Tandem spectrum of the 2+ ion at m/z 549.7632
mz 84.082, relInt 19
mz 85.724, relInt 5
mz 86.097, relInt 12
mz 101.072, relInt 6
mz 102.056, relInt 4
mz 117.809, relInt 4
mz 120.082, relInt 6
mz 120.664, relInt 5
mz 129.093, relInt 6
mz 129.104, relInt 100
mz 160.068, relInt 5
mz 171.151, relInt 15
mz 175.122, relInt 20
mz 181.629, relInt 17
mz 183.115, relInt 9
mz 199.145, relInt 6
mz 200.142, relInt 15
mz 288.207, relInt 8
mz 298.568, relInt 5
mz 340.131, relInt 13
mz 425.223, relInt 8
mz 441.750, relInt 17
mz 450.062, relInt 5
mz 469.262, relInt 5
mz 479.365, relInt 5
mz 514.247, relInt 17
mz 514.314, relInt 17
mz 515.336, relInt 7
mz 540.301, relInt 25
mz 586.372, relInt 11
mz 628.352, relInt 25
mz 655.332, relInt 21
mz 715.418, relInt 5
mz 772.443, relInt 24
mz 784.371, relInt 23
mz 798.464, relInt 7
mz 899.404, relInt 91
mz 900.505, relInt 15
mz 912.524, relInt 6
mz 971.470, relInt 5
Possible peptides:
  AKDEDAFFR: 0.99
Modifications: none | Molecular formula: C49H71N13O16 | Calculated mass: 1097.5142 Da | Bond coverage: 7 of 8 | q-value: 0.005 | Peptide ends: one end was not made by the enzyme | Order not fixed by the main ion series: none
Assignments: y7 at 899.404, y4 at 540.301, y6 at 784.371, y5 at 655.332, y1 at 175.122, imm. K-NH3 at 84.082, y8 2+ at 514.247, b2 at 200.142, b2-NH3 at 183.115, imm. F at 120.082, y3 at 469.262, imm. E at 102.056

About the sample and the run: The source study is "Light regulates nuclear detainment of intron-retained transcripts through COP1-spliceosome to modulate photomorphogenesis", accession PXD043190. Sample species: Arabidopsis thaliana. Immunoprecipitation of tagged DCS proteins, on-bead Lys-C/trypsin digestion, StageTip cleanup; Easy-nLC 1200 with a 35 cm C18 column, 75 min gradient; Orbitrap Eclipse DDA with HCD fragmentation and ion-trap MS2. Conditions of this sample: genotype: DCS1 overexpression (YFP tag); treatment: immunoprecipitation bait DCS1 (YFP tag). The enzyme used for digestion was trypsin. The method of fragmentation was HCD.